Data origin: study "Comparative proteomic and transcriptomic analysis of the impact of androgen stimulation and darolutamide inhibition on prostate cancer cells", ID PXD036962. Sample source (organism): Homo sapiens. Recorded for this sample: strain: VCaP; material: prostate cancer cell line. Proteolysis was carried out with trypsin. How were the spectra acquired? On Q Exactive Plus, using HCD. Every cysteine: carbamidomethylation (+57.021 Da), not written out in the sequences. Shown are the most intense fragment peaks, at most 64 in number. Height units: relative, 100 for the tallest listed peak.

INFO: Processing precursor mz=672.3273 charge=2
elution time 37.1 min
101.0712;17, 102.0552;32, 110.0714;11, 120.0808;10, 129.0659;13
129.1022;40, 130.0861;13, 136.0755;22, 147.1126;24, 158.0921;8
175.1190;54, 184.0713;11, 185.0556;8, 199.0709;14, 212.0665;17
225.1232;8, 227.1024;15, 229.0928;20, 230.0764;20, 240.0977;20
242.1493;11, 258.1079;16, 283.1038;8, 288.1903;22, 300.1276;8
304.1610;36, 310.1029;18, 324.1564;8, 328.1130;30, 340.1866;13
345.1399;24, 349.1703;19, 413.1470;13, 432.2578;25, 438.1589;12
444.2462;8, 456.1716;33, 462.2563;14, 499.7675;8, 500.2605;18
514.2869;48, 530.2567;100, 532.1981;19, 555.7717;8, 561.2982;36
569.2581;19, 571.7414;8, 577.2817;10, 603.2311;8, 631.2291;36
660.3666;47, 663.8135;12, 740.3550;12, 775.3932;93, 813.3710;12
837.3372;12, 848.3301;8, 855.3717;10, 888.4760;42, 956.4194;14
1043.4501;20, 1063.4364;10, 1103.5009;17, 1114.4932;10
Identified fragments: 175.1190 y1+ +R, 304.1610 y2+ +E, 432.2578 y3+ +K, 561.2982 y4+ +E, 660.3666 y5+ +V, 775.3932 y6+ +D, 888.4760 y7+ +L, 199.0709 b2+ +[Gln->pyro-Glu]-QS, 328.1130 b3+ +E, 456.1716 b4+ +Q, 569.2581 b5+ +L, 158.0921 y1-NH3+, 499.7675 y8-H2O++, 500.2605 y8-NH3++, 310.1029 b3-H2O+, 438.1589 b4-H2O+, 663.8135 p-NH3++, 345.1399 SEQ internal, 101.0712 immonium Q, 102.0552 immonium E
Peptide call: [Gln->pyro-Glu]-QSEQLDVEKER
Match confidence: near certain, 99%
Other candidates: none in contention
Modifications: cyclisation to pyroglutamate on the N-terminus; Formula: C55H90N16O23; Intensity explained: 43%; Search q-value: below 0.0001; Protein's organism: Homo sapiens; Observed mass: 1342.640 Da; Residues the ladder does not order: Q1-S2
Likely interfering peptide: NNASTDYDLSDK (2+), giving 147.1126 y1+, 229.0928 b2+, 300.1276 b3+, 349.1703 y3+, 462.2563 y4+, 577.2817 y5+, 855.3717 y7+, 956.4194 y8+, 1043.4501 y9+, 1114.4932 y10+